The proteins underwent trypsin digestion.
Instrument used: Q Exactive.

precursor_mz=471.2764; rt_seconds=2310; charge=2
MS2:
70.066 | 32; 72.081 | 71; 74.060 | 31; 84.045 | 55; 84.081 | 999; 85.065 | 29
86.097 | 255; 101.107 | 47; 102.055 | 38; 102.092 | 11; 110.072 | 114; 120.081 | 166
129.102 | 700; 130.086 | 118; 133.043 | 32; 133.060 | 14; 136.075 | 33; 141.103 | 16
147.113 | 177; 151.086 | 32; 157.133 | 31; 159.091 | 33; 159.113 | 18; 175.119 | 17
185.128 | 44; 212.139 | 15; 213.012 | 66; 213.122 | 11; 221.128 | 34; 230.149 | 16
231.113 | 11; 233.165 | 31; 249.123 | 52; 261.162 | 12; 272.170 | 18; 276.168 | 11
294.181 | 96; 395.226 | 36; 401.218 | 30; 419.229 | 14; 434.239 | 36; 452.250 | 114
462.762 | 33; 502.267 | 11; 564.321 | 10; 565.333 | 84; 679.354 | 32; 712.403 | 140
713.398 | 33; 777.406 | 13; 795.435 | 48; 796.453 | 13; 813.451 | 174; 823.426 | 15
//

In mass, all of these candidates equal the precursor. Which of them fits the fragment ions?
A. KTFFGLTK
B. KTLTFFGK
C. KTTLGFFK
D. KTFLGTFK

D, that is, KTFLGTFK. Number of matched b and y ions: 6 for A, 5 for B, 6 for C and 9 for D.

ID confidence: secure
Peak annotations: 74.060 [imm. T], 84.081 [imm. K-17], 86.097 [imm. L/I], 101.107 [a1], 120.081 [imm. F], 129.102 [y1-18], 130.086 [y1-17], 147.113 [y1], 212.139 [b2-18], 213.122 [b2-17], 230.149 [b2], 276.168 [y2-18], 294.181 [y2], 395.226 [y3], 419.229 [int TFLG], 434.239 [y4-18], 452.250 [y4], 462.762 [precursor-17(2+)], 565.333 [y5], 712.403 [y6], 795.435 [b7], 813.451 [y7]